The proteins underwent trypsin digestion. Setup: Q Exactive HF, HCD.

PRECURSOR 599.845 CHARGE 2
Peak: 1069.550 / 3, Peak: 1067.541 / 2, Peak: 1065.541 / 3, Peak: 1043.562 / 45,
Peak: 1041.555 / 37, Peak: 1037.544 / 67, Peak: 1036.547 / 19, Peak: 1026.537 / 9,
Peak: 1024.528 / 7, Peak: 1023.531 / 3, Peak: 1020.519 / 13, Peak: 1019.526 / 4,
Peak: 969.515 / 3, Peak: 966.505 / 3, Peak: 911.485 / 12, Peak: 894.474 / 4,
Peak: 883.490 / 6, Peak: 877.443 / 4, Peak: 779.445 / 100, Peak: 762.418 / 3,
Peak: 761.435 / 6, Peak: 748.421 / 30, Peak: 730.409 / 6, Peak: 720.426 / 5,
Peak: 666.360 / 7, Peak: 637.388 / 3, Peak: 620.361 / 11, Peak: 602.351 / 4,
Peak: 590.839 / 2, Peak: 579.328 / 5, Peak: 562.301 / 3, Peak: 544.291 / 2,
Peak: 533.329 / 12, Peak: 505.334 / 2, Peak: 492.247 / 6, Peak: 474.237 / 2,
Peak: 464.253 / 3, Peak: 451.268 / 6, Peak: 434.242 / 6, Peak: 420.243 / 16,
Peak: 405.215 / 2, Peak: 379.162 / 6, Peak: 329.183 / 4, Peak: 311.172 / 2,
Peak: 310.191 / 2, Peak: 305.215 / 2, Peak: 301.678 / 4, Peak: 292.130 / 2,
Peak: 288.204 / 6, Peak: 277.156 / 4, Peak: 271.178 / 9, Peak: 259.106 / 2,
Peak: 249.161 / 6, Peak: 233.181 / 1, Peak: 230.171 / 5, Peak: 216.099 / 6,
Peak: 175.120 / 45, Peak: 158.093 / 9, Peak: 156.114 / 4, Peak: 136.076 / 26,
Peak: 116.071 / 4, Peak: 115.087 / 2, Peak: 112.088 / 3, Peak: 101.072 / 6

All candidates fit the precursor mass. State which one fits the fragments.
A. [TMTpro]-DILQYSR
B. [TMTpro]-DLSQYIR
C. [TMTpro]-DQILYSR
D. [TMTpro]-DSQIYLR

B, peptide [TMTpro]-DLSQYIR. How many b and y ions match? 5 for A, 11 for B, 3 for C and 7 for D.

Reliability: almost certain
Peaks accounted for: 175.120 -> y1 | 288.204 -> y2 | 451.268 -> y3 | 579.328 -> y4 | 666.360 -> y5 | 779.445 -> y6 | 420.243 -> b1 | 533.329 -> b2 | 620.361 -> b3 | 748.421 -> b4 | 911.485 -> b5 | 158.093 -> y1-NH3 | 271.178 -> y2-NH3 | 434.242 -> y3-NH3 | 562.301 -> y4-NH3 | 761.435 -> y6-H2O | 762.418 -> y6-NH3 | 602.351 -> b3-H2O | 730.409 -> b4-H2O | 505.334 -> a2 | 720.426 -> a4 | 883.490 -> a5 | 590.839 -> p-H2O^2 | 216.099 -> int SQ | 249.161 -> int YI-CO | 277.156 -> int YI | 292.130 -> int QY | 311.172 -> int LSQ-H2O | 329.183 -> int LSQ | 379.162 -> int SQY | 405.215 -> int QYI | 492.247 -> int LSQY | 101.072 -> immonium Q | 112.088 -> immonium R-NH3 | 136.076 -> immonium Y | 305.215 -> cleaved tag